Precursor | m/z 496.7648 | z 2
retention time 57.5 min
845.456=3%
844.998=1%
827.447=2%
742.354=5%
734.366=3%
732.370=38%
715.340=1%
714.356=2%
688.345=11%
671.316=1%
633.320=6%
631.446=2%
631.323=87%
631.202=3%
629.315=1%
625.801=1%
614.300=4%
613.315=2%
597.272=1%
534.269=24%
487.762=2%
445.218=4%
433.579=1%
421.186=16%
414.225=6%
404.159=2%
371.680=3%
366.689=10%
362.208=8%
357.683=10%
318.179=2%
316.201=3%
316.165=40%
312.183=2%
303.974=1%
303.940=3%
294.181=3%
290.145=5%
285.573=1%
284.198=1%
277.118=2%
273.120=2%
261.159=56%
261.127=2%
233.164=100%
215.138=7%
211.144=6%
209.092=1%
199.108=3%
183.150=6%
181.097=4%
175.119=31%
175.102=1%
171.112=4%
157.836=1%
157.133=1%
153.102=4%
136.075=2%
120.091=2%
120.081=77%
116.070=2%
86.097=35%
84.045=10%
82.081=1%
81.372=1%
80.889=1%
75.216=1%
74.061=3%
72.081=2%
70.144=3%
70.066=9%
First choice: FLTPLMDR (prob. 0.99)
Mass error: -1.0 ppm; Bond coverage: 7 of 7; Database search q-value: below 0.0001; Source protein: Myosin-binding protein C, fast-type (Mybpc2, Q5XKE0); Organism: Mus musculus; Precursor neutral mass: 991.515 Da; Residues the ladder does not order: none
Fragment ions: 233.16 a2, 631.32 y5, 120.08 imm(F), 261.16 b2, 316.17 y5(2+), 732.37 y6, 86.10 imm(L/I), 175.12 y1, 534.27 y4, 421.19 y3, 357.68 y6-H2O(2+), 366.69 y6(2+), 70.07 imm(P), 362.21 b3, 215.14 internal LT, 414.23 y7-H2O(2+), 211.14 internal PL, 183.15 internal PL-CO, 290.15 y2, 171.11 internal TP-CO, 181.10 internal TP-H2O, 614.30 y5-NH3, 74.06 imm(T), 199.11 internal TP, 845.46 y7, 487.76 p-H2O(2+), 714.36 y6-H2O, 404.16 y3-NH3, 273.12 y2-NH3, 613.32 y5-H2O, 827.45 y7-H2O, 715.34 y6-NH3

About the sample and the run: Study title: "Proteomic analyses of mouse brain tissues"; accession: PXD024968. Sample origin: Mus musculus. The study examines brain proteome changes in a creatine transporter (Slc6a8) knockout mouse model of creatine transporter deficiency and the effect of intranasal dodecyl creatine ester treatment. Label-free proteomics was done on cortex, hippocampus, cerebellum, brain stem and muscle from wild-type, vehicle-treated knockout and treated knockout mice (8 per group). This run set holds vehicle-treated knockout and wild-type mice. For digestion, trypsin was used. Precursors were fragmented using HCD; instrument: Q Exactive HF.